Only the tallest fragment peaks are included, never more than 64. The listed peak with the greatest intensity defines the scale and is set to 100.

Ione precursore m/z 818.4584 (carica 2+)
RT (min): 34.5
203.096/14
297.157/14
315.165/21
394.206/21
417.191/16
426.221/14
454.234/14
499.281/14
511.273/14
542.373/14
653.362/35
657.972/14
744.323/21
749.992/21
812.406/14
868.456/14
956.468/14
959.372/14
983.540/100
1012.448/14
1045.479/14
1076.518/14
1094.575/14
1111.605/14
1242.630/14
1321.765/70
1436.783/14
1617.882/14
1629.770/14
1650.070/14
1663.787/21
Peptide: KADPLQPPQALTAASK, probability 90%
Mods: none; Calculated monoisotopic mass: 1634.8992 Da; Precursor error: +1.9 ppm; Intensity explained: 48%; Bond coverage: 4 of 15; Observed mass: 1634.902 Da; Order not shown by the fragments: K1-A2, P4-L5, P7-K16
Peaks accounted for: 983.540 y10 | 1111.605 y11 | 1321.765 y13 | 1436.783 y14 | 315.165 b3 | 653.362 b6 | 1094.575 y11-NH3 | 297.157 b3-H2O | 394.206 b4-H2O

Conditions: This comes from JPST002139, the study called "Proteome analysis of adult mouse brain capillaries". The sample was prepared from Mus musculus. Recorded for this sample: time: adult. The digest was prepared with trypsin. Spectra from TripleTOF 5600.